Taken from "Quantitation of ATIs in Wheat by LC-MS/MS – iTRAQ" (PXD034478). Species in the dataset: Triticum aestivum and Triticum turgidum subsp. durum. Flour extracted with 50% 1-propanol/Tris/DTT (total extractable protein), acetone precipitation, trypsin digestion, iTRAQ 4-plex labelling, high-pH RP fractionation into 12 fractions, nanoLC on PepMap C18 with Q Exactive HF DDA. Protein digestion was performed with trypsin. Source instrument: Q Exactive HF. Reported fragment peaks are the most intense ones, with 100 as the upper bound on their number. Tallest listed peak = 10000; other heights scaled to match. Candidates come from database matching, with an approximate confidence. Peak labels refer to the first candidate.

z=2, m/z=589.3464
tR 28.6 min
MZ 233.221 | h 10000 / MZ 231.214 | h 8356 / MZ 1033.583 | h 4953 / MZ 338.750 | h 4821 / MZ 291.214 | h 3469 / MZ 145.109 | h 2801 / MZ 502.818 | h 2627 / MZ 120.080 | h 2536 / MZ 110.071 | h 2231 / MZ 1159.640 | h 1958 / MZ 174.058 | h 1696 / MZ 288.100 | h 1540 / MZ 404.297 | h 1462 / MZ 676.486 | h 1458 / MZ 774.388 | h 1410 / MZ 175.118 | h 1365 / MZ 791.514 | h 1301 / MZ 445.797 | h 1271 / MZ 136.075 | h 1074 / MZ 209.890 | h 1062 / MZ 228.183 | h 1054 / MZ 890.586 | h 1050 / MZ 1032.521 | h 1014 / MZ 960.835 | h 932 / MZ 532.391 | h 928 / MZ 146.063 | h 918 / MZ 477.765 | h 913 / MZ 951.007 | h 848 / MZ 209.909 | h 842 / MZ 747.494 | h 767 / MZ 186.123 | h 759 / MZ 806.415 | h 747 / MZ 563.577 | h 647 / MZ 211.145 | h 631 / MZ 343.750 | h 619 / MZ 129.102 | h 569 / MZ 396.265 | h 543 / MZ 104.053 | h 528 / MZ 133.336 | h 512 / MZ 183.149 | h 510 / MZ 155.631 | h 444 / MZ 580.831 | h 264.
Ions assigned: 104.053 = imm M, 145.109 = tag ion, 146.063 = a1, 174.058 = b1, 288.100 = b2, 291.214 = y1, 396.265 = y4++, 404.297 = y2, 445.797 = y5++, 502.818 = y6++, 580.831 = p-NH3++, 676.486 = y3, 774.388 = b5, 791.514 = y4, 890.586 = y5
Leading candidate: [Acetyl]-MNVDK[iTRAQ4plex]LK[iTRAQ4plex]
Conf.: confident, 99%
Elemental formula: C46[13C]6H92N12[15N]2O14S
Mass error: +0.2 ppm
Bonds covered: 6 of 6
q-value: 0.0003
Stretches of unproven order: none